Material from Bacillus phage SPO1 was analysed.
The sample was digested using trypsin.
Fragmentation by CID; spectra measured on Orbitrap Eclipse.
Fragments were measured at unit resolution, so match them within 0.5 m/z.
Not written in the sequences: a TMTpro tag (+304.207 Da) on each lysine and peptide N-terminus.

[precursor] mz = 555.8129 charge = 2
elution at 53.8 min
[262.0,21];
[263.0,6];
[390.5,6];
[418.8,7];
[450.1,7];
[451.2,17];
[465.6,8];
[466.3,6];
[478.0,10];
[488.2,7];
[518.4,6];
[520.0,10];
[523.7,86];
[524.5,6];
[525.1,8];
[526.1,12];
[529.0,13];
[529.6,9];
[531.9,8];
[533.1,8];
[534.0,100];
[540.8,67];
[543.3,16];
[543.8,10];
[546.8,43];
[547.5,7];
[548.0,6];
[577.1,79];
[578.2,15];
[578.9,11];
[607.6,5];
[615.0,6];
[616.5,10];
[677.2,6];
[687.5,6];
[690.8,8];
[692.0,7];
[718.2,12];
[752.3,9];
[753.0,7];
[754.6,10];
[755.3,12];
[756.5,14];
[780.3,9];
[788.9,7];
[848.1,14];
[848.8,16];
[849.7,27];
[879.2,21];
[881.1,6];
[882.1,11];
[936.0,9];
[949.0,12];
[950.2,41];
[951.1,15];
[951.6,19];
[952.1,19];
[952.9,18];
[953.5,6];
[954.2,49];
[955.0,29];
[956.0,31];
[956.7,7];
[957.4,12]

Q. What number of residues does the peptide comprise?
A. Residue count: 7.

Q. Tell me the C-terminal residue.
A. Residue: arginine (R).

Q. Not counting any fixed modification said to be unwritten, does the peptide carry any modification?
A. None.

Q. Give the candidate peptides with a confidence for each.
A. NDVFVGR (0.95)

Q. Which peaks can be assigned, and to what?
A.
* 478.0 = y4
* 534.0 = b2
* 546.8 = p-H2O++
* 577.1 = y5
* 578.2 = y5 M+1
* 615.0 = b3-H2O
* 780.3 = b4
* 879.2 = b5

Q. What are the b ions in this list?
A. b2, b4 and b5.

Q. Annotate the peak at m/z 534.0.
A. Ion b2 is the peak at m/z 534.0: the first 2 residues (ND), charge 1+.

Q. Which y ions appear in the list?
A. y4 and y5.